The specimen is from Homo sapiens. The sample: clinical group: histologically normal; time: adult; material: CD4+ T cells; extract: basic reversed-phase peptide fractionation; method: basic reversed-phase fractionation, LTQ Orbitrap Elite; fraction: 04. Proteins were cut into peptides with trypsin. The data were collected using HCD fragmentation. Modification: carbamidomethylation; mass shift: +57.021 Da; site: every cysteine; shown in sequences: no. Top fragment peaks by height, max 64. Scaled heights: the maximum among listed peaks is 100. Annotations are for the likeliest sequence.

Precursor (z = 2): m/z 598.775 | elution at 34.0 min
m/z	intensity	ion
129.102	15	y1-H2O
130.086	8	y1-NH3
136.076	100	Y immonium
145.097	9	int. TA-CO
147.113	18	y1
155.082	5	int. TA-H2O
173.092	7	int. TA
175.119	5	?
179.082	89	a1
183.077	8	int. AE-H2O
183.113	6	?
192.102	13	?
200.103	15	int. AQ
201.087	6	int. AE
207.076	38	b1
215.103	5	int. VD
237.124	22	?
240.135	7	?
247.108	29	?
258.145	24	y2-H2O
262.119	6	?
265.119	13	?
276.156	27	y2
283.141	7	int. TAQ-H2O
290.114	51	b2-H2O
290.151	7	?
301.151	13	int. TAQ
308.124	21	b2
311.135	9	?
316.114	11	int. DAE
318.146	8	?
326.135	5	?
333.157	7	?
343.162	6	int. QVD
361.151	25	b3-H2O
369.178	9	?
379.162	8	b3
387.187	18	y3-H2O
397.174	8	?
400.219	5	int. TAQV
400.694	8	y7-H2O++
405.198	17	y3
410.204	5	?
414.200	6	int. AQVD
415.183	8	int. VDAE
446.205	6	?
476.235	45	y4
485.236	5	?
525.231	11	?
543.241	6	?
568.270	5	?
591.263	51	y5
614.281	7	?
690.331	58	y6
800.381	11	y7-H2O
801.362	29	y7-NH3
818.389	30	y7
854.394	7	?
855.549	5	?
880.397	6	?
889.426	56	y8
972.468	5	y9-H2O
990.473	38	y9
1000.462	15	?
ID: [+43.0058]-YTAQVDAEEK
How sure: high
Modifications: carbamylation on the N-terminus | Calculated monoisotopic mass: 1195.5357 Da | Share of listed intensity explained: 79% | Bond coverage: 9 of 9 | Protein's organism: Homo sapiens | Precursor neutral mass: 1195.535 Da | Order taken from the database: none